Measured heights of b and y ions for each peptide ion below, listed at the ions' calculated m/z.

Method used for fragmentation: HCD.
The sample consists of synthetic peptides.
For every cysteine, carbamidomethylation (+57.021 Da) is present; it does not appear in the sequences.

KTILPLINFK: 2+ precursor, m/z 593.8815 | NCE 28
147.113 6 y1
230.150 10 b2
294.181 6 y2
343.234 7 b3
366.226 3 y6++
408.224 11 y3
456.318 20 b4
521.308 6 y4
634.392 2 y5
666.455 4 b6
731.445 100 y6
779.539 5 b7
844.529 30 y7
893.582 5 b8
957.613 40 y8
1040.650 12 b9
1058.661 51 y9

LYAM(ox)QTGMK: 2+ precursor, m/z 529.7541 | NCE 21
147.113 4 y1
277.155 41 b2
278.153 6 y2
335.175 5 y3
348.192 6 b3
391.680 13 y7++
436.222 3 y4
473.212 23 y8++
495.227 4 b4
564.281 6 y5
711.316 14 y6
724.333 1 b6
782.354 100 y7
912.395 3 b8
945.417 15 y8

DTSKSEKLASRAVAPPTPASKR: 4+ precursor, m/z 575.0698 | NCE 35
175.119 21 y1
217.082 5 b2
279.672 47 y5++
303.214 1 y2
378.722 1 y7++
390.246 10 y3
425.561 2 b12+++
427.248 9 y8++
432.209 2 b4
445.235 2 b8++
458.584 4 b13+++
461.283 18 y4
482.263 20 b14+++
514.614 30 b15+++
519.241 2 b5
546.965 2 b16+++
558.336 100 y5
580.648 2 b17+++
602.320 2 b11++
637.839 5 b12++
648.284 2 b6
659.383 10 y6
665.388 5 y19+++
669.386 4 y13++
687.373 13 b13++
704.905 2 y14++
722.891 90 b14++
756.436 10 y7
761.447 1 y15++
771.418 4 b15++
776.378 1 b7
853.489 1 y8
870.468 4 b17++

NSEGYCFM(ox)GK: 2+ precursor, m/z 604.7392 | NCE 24
147.113 2 y1
202.082 49 b2
204.134 13 y2
329.638 1 y5++
331.125 24 b3
351.170 10 y3
388.146 8 b4
411.170 3 y6++
439.680 4 y7++
498.238 19 y4
504.202 9 y8++
547.718 19 y9++
551.210 4 b5
658.269 42 y5
711.240 1 b6
821.332 20 y6
878.354 100 y7
1005.344 3 b8
1007.396 52 y8
1094.428 4 y9

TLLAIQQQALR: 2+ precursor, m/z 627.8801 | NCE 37
175.119 22 y1
215.139 100 b2
288.203 8 y2
328.223 36 b3
359.240 11 y3
372.212 2 y6++
399.260 15 b4
428.754 2 y7++
487.299 15 y4
615.357 33 y5
743.416 73 y6
856.500 61 y7
927.537 81 y8
1040.621 51 y9

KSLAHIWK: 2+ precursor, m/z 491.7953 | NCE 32
147.113 62 y1
216.134 14 b2
292.171 7 y4++
329.218 7 b3
333.192 69 y2
418.742 10 b7++
427.748 7 y7++
446.276 17 y3
537.314 34 b5
583.335 21 y4
650.398 45 b6
654.372 28 y5
767.456 34 y6
836.478 21 b7
854.488 100 y7